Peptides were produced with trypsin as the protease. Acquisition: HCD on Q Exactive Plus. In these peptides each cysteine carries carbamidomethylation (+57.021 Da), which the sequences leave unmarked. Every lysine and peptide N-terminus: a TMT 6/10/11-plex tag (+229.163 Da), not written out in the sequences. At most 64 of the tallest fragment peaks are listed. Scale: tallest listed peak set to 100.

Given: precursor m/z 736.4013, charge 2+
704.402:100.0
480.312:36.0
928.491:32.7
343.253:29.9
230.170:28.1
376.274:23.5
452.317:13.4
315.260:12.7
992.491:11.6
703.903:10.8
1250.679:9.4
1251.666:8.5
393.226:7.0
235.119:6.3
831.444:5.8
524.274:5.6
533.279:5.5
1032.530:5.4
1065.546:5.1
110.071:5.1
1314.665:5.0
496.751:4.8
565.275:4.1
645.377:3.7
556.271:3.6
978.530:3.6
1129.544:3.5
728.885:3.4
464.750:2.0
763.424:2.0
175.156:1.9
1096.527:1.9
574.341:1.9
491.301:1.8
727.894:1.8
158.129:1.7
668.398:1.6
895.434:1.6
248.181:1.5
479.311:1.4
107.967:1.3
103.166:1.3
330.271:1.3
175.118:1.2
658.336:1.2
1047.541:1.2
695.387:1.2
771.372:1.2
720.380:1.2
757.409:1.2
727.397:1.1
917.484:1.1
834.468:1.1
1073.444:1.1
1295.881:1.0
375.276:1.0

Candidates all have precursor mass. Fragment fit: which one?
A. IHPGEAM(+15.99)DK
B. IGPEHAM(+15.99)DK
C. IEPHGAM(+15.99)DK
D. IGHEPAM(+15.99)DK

(A)

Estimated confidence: 0.99
Explained peaks:
110.071 → immonium H
230.170 → intact tag
315.260 → a1
343.253 → b1
376.274 → y1
452.317 → a2
464.750 → y7-CH4SO++
480.312 → b2
491.301 → y2
496.751 → y7++
533.279 → y8-CH4SO++
556.271 → y8-H2O++
565.275 → y8++
574.341 → y3-CH4SO
645.377 → y4-CH4SO
704.402 → precursor-CH4SO++
727.397 → precursor-H2O++
727.894 → precursor-NH3++
763.424 → b5
831.444 → y6-CH4SO
834.468 → b6
895.434 → y6
928.491 → y7-CH4SO
992.491 → y7
1032.530 → b8-CH4SO
1065.546 → y8-CH4SO
1096.527 → b8
1129.544 → y8